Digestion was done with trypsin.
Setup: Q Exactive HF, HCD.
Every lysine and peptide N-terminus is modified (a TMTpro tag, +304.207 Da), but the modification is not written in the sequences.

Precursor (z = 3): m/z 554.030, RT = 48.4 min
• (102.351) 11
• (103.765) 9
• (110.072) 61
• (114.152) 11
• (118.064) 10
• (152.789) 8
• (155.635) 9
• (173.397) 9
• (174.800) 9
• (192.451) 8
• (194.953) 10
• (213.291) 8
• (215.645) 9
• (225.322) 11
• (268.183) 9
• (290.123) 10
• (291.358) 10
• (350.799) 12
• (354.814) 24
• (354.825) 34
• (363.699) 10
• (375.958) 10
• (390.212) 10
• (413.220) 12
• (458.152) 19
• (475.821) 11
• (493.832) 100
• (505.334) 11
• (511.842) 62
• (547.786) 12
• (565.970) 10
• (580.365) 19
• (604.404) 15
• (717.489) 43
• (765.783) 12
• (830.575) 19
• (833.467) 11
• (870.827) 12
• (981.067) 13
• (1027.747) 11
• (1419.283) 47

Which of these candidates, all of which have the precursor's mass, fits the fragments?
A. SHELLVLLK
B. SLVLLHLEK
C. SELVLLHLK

Answer: B

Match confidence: 98%
Matched peaks: 110.072 = immonium H, 717.489 = b4, 580.365 = y2, 830.575 = b5, 604.404 = b3, 505.334 = b2